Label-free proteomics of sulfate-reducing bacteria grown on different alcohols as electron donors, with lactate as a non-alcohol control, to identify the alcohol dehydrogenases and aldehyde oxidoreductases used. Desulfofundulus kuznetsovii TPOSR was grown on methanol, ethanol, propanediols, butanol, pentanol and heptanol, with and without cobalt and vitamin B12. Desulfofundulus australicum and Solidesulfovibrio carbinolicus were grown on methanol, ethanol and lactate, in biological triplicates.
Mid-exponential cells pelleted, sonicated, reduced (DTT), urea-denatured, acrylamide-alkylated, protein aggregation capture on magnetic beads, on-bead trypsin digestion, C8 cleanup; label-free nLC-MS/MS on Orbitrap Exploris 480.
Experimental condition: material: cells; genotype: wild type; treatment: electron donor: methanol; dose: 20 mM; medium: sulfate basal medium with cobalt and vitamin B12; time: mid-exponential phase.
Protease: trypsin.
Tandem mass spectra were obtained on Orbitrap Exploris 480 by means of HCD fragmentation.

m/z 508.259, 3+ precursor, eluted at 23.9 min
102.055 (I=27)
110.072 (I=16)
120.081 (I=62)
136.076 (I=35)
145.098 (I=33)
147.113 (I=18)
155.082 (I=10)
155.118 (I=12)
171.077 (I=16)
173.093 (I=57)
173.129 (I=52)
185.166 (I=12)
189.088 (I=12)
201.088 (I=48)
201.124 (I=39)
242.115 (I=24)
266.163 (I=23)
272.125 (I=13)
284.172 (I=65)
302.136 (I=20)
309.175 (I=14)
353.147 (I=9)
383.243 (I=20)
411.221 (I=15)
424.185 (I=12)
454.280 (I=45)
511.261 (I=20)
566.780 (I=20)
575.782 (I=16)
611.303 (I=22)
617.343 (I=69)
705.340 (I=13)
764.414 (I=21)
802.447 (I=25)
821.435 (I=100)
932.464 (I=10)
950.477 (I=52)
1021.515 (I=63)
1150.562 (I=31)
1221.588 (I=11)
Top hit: LSTAEAEGFYAVHK (99%)
Formula: C69H103N17O22
Share of listed intensity explained: 92%
Measured neutral mass: 1521.755 Da
Order taken from the database: none
Ion assignments: {"immonium E": 102.055, "immonium H": 110.072, "immonium F": 120.081, "immonium Y": 136.076, "internal-TA-CO": 145.098, "y1": 147.113, "internal-TA-H2O": 155.082, "internal-ST-H2O": 171.077, "internal-TA": 173.093, "a2": 173.129, "internal-ST": 189.088, "internal-AE": 201.088, "b2": 201.124, "y2-H2O": 266.163, "internal-AEA": 272.125, "y2": 284.172, "internal-TAE": 302.136, "y5 2+": 309.175, "y3": 383.243, "y7 2+": 411.221, "y4": 454.280, "y9 2+": 511.261, "y10-H2O 2+": 566.780, "y10 2+": 575.782, "y11 2+": 611.303, "y5": 617.343, "y13 2+": 705.340, "y6": 764.414, "y7": 821.435, "y8-H2O": 932.464, "y8": 950.477, "y9": 1021.515, "y10": 1150.562, "y11": 1221.588}